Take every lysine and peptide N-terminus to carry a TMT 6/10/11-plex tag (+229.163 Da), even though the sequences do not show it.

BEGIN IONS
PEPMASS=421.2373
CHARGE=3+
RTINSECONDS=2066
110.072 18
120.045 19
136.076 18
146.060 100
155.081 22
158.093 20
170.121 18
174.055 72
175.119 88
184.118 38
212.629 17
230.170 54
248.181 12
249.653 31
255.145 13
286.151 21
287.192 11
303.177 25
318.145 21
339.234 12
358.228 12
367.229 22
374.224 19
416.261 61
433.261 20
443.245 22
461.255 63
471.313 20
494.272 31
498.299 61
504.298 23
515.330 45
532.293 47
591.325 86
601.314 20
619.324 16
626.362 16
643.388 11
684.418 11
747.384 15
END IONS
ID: GSSASQVLQR
How sure: firm, 99%
Competing matches: none
Mods: only the fixed ones
Chemical formula: C49[13C]4H93N16[15N]O18
Theoretical neutral mass: 1260.6989 Da
Explained intensity: 62%
Backbone bonds with an ion: 9 of 9
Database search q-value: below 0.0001
Peaks accounted for:
175.119: y1
303.177: y2
416.261: y3
515.330: y4
643.388: y5
287.192: b1
374.224: b2
461.255: b3
532.293: b4
619.324: b5
747.384: b6
158.093: y1-NH3
286.151: y2-NH3
498.299: y4-NH3
249.653: y4-NH3²⁺
626.362: y5-NH3
443.245: b3-H2O
601.314: b5-H2O
433.261: a3
504.298: a4
591.325: a5
230.170: cleaved tag

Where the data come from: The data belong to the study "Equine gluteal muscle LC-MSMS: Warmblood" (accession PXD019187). Species sampled: Equus caballus. Conditions of this sample: strain: Warmblood; material: gluteus medius muscle; mixed groups: myofibrillar myopathy and control horses in one TMT10 set; extract: RIPA buffer protein extract, tryptic peptides. Proteins were proteolysed with trypsin. Data were collected on Q Exactive HF.